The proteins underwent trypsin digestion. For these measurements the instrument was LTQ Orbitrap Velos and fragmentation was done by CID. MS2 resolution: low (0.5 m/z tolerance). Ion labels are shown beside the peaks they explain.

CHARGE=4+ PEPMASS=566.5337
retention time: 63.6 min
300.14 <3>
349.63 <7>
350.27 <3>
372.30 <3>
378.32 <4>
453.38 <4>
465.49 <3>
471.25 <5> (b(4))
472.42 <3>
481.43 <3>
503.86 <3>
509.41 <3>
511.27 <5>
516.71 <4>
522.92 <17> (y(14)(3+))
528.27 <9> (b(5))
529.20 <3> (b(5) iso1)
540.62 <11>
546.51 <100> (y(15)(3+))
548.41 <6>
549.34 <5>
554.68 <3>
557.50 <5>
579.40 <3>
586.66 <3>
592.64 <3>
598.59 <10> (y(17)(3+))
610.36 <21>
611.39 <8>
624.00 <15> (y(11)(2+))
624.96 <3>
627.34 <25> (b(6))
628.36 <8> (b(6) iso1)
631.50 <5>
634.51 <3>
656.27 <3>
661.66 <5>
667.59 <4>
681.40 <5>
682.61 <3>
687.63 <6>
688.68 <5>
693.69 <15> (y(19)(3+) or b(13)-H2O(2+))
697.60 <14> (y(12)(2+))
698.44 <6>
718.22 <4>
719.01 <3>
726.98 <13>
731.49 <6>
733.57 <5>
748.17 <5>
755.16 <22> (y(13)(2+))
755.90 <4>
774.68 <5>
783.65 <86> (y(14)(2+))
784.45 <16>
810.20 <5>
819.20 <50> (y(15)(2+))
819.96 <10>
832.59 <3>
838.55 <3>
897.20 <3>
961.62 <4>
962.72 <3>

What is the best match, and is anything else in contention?
ANWVGVAGDFNSWKPDSLTAK
How sure: 99%

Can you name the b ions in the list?
b4, b5 and b6.

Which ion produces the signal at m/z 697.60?
The peak at m/z 697.60 belongs to y(12)(2+), i.e. the last 12 residues (FNSWKPDSLTAK), charge 2+.